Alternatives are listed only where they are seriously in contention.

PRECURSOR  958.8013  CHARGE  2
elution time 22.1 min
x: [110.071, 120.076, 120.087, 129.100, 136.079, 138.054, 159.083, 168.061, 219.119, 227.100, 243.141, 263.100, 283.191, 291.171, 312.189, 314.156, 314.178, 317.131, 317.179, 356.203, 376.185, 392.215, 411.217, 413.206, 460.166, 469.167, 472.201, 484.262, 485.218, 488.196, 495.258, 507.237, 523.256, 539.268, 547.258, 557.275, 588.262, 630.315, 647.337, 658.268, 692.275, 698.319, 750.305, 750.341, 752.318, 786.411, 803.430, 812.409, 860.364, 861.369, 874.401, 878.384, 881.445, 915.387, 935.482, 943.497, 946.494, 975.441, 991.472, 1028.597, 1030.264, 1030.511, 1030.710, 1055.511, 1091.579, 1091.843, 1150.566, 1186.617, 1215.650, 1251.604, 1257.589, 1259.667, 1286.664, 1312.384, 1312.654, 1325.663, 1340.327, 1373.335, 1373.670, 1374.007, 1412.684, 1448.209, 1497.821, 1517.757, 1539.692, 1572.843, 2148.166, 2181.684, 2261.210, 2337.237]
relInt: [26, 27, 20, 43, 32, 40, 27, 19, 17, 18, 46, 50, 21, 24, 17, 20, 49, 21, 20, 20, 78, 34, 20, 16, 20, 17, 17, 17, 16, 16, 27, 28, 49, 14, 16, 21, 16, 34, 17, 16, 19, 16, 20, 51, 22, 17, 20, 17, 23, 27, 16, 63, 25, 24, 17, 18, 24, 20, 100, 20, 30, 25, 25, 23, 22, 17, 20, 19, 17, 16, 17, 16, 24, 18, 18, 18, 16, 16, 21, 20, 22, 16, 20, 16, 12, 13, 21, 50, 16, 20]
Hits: unidentified
Measured neutral mass: 1915.588 Da

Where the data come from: The sample was sourced from Homo sapiens. Recorded for this sample: material: citrate plasma; extract: peptides (anion exchange enrichment, C18 SPE); clinical group: SARS-CoV-2 negative control. Digestion: none; peptides measured without protease treatment. The peptides were measured on Q Exactive Plus.